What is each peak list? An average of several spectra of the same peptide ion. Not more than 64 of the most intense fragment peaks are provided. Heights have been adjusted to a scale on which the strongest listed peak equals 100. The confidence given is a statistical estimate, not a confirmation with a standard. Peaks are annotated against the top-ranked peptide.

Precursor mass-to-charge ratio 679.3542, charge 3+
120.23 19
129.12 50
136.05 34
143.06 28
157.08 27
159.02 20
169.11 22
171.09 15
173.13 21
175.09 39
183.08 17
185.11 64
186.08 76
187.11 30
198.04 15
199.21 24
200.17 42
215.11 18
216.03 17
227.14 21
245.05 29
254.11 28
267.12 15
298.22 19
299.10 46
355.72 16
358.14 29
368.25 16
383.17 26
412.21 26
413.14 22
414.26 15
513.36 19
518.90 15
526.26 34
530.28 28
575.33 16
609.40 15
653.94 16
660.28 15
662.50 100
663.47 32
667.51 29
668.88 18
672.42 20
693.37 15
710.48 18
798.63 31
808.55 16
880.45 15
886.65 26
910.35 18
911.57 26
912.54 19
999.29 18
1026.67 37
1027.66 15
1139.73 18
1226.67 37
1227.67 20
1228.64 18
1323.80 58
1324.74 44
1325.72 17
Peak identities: y1 (175.09) | y4 (530.28) | y5 (667.51) | y6 (798.63) | y7 (911.57) | y8 (1026.67) | y9 (1139.73) | y10 (1226.67) | y11 (1323.80) | y11++ (662.50) | b2 (143.06) | y1-H2O (157.08) | y4-NH3 or y13+++ (513.36) | y7 isotope (912.54) | y8 isotope (1027.66) | y10 isotope (1227.67) | y11 isotope (1324.74)
Possible peptides:
* AANLEDVPSLDLMHELLR 99%
Chemical formula: C88H146N24O29S; Explained intensity: 34%; Bond coverage: 10 of 17; Order not fixed by the main ion series: N3-V7, E15-L17

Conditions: Source species: Zea mays. Fragmented by HCD. Fragments were measured at unit resolution, so match them within 0.5 m/z.